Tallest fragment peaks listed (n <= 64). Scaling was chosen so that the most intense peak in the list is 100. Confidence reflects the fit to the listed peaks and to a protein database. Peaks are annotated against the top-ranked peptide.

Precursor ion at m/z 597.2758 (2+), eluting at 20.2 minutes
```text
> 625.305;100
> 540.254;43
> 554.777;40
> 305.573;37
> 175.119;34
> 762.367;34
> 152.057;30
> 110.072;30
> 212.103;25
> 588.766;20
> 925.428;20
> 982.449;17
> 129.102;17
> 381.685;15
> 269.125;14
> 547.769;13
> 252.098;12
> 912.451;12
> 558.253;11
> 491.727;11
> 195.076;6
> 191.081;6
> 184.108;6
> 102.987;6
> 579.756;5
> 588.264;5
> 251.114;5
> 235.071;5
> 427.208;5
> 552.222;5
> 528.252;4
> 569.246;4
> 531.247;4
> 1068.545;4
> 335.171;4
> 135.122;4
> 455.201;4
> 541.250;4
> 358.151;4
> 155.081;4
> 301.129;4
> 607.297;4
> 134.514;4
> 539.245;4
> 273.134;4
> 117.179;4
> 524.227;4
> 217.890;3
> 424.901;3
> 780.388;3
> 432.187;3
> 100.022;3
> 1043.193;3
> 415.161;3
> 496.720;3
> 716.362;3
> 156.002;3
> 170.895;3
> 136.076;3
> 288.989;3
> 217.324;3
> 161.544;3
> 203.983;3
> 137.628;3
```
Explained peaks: 110.072: imm. H; 136.076: imm. Y; 155.081: internal PG; 175.119: y1; 184.108: a2; 195.076: b2-NH3; 212.103: b2; 251.114: b3-H2O; 252.098: b3-NH3; 269.125: b3; 273.134: internal YH-CO; 301.129: internal YH; 358.151: internal GYH; 381.685: y6^2; 415.161: b4-NH3; 427.208: y3; 432.187: b4; 455.201: internal PGYH; 491.727: y8^2; 528.252: y4; 531.247: y9-H2O^2; 540.254: y9^2; 541.250: a5; 552.222: b5-NH3; 569.246: b5; 588.766: precursor-NH3^2; 607.297: y5-H2O; 625.305: y5; 762.367: y6; 925.428: y7; 982.449: y8
Possible identities: {"NPGYHPTHDR": "almost certain"}
Mods: none
Formula: C51H72N18O16
Calculated mass: 1192.5374 Da
Explained intensity: 64%
Cleavages seen: 8 of 9
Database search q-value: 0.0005
Protein: Fibrillin-1 (Fbn1, Q61554)
Taxon: Mus musculus
Peptide ends: one end was not made by the enzyme
Order taken from the database: H8-D9

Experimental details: Species: Mus musculus. Sample conditions: treatment: pulsed SILAC heavy lysine diet. Proteolysis: trypsin. Fragmentation | HCD.